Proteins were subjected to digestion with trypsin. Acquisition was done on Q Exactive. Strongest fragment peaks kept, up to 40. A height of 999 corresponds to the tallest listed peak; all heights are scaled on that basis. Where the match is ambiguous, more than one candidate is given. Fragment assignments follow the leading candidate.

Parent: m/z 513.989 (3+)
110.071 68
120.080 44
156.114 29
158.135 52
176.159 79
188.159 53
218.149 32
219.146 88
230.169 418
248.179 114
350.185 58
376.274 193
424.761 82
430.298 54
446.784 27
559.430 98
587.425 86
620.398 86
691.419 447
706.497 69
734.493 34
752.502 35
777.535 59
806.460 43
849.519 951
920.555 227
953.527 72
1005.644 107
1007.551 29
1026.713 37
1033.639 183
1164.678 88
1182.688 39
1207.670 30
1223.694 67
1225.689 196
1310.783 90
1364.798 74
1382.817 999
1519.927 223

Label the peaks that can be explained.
[(376.274, "y1 +K[TMT6plex]"), (620.398, "y3 +IM"), (806.460, "y5 +DA"), (953.527, "y6 +F"), (587.425, "b1 +[TMT6plex]-K[TMT6plex]"), (734.493, "b2 +F"), (849.519, "b3 +D"), (920.555, "b4 +A"), (1033.639, "b5 +I"), (1164.678, "b6 +M"), (559.430, "a1"), (706.497, "a2"), (1005.644, "a5"), (120.080, "immonium F"), (230.169, "intact tag")]

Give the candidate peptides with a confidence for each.
[TMT6plex]-K[TMT6plex]FDAIMK[TMT6plex]
Assignment confidence: 0.99

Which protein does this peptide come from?
Uncharacterized protein (NEMVEDRAFT_v1g238452, A7RI49), residues 26 to 32.